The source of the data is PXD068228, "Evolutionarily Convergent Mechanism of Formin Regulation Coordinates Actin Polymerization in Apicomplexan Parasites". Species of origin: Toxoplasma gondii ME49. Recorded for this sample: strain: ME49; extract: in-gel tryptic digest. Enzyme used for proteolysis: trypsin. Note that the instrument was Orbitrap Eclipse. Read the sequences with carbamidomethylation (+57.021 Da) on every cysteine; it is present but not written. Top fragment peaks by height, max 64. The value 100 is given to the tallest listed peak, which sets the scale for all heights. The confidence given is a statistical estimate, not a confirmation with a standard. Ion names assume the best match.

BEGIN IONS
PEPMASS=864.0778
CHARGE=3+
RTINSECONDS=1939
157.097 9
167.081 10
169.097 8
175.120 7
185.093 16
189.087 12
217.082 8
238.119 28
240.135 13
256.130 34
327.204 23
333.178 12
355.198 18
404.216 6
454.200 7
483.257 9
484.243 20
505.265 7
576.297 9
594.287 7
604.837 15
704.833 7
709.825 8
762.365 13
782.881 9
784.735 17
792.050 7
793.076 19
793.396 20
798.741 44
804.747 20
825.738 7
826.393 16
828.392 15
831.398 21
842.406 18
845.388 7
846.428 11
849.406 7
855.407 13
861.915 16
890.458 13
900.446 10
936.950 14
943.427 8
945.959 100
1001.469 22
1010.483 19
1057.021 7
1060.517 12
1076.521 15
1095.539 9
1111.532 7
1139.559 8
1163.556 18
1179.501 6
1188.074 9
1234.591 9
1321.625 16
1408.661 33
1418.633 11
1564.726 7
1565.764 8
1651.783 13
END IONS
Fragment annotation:
  333.178 y3
  404.216 y4
  505.265 y5
  576.297 y6
  762.365 y8
  890.458 y9
  1076.521 y11
  1163.556 y12
  1234.591 y13
  1321.625 y14
  1408.661 y15
  704.833 y15 2+
  1564.726 y17
  782.881 y17 2+
  1651.783 y18
  826.393 y18 2+
  861.915 y19 2+
  945.959 y21 2+
  1010.483 y22 2+
  1095.539 y24 2+
  792.050 y26 3+
  217.082 b2
  936.950 y21-H2O 2+
  1001.469 y22-H2O 2+
  454.200 b5-H2O
  189.087 a2
  157.097 int. GV
  167.081 int. PS-H2O
  169.097 int. PA
  185.093 int. PS
  238.119 int. PSA-H2O
  240.135 int. PAA
  256.130 int. PSA
  355.198 int. PSAV
  483.257 int. PAASGV
  484.243 int. PSAVE
Candidates, best first:
1. SEPSAVEPAASGVSSASGEKGEATAGEK	0.99
Theoretical neutral mass: 2589.2042 Da; Precursor error: +2.8 ppm; Cleavages seen: 18 of 27; From protein: RNA pseudouridine synthase superfamily protein (TGME49_306660, S8EVM2); Position in protein: 2361-2388; Taxon: Toxoplasma gondii; Precursor neutral mass: 2589.212 Da